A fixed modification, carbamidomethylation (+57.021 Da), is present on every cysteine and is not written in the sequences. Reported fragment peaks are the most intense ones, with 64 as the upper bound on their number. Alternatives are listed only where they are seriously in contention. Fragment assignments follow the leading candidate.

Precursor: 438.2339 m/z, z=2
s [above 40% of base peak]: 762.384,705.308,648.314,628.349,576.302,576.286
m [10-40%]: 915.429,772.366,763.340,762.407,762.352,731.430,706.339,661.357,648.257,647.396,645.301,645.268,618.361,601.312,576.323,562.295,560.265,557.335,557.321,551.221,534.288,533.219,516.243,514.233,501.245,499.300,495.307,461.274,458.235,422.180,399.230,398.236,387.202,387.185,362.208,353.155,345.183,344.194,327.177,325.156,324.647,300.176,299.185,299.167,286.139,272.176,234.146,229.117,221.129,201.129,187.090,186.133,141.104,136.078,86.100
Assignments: 234.146 [y2], 362.208 [y3], 461.274 [y4], 576.302 [y5], 762.384 [y6], 300.176 [b2], 344.194 [y3-H2O], 345.183 [y3-NH3], 272.176 [a2], 387.202 [a3]
Call: LWDVQSK [99%]
Modifications: none
Chemical formula: C40H62N10O12
Calculated monoisotopic mass: 874.4549 Da
Precursor error: -1.8 ppm
Bond coverage: 5 of 6
Protein: WD repeat-containing protein 18 (WDR18, Q9BV38)
Species: Homo sapiens
Neutral mass: 874.453 Da
Residues whose order the peaks leave open: S6-K7

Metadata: Sampled organism(s): Homo sapiens. The peptides result from digestion with trypsin. These spectra were measured on TripleTOF 5600.